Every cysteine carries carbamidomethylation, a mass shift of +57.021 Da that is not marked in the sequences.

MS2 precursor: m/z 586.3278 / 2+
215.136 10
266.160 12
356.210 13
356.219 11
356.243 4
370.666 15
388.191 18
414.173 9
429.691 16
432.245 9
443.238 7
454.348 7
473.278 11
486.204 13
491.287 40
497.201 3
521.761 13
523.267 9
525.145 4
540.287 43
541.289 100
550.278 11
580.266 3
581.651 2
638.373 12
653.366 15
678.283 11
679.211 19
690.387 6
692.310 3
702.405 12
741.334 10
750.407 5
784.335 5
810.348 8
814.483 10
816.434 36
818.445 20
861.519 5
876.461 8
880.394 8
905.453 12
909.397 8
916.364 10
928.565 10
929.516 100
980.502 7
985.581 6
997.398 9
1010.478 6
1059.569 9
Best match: LEIYIPNGPR (very high, 99%)
Share of listed intensity explained: 31% | Backbone bonds with an ion: 5 of 9 | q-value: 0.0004 | Protein match: Energy-dependent translational throttle protein EttA (ettA, A0A1M5SNN9) | Organism: Flavobacterium johnsoniae | Measured neutral mass: 1170.641 Da | Order taken from the database: L1-E2, N7-R10
Labelled peaks: 443.24 y4 | 540.29 y5 | 653.37 y6 | 816.43 y7 | 929.52 y8 | 356.22 b3 | 523.27 y5-NH3 | 980.50 b9-NH3 | 215.14 a2

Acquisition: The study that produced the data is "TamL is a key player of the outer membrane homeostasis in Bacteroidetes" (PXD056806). organism=Flavobacterium johnsoniae. Peptides were produced with trypsin as the protease. The mass spectrometer used for acquisition was timsTOF Pro.